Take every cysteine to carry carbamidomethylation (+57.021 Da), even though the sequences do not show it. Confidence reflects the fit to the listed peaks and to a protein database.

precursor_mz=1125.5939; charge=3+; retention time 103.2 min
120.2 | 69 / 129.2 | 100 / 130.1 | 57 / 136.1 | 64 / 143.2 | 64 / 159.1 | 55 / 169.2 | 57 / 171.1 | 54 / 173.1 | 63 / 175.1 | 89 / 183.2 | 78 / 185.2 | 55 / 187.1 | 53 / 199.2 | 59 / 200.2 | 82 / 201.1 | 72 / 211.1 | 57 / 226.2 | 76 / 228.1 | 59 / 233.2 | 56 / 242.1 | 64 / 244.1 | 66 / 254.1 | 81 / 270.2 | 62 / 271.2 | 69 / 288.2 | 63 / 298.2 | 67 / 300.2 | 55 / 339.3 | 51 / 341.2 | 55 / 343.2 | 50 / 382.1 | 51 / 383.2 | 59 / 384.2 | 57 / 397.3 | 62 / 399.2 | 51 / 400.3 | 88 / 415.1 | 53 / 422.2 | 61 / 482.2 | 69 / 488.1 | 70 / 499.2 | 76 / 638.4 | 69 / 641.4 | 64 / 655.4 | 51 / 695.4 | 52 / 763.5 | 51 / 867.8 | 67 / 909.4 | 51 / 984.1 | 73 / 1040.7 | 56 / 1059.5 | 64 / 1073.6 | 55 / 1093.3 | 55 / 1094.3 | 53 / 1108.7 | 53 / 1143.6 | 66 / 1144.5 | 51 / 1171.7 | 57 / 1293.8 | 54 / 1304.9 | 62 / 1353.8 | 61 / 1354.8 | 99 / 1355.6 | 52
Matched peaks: 422.2 y3, 638.4 y5, 695.4 y6, 909.4 y8, 1143.6 y10, 1353.8 y12, 200.2 b2, 271.2 b3, 400.3 b4, 499.2 b5, 655.4 b7, 129.2 y1-H2O, 120.2 immonium F, 136.1 immonium Y, 1144.5 y10 M+1
Putative peptide: QAAEVVGIPFDKYSQAGLFPIAYTIGTDFKK - 90%
Modifications: none; Precursor error: +0.0 ppm; Share of listed intensity explained: 25%; Source protein: Nitroreductase (MSMEI_1596, I7G631); Residues: 168-198; Organism: Mycolicibacterium smegmatis; Observed mass: 3373.760 Da; Stretches of unproven order: Q1-A2, V6-G7, I8-F19, P20-I21, A22-Y23, T24-I25, T27-D28, F29-K31

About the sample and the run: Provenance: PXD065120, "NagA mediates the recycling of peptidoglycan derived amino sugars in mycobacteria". The sample was sourced from Mycolicibacterium smegmatis. Conditions of this sample: material: whole cells; medium: Middlebrook 7H9; time: mid-exponential phase (OD600 0.8); genotype: wild type. The enzyme used for digestion was trypsin. Spectrometer: Orbitrap Fusion. The fragment scans are low resolution (about ±0.5 m/z).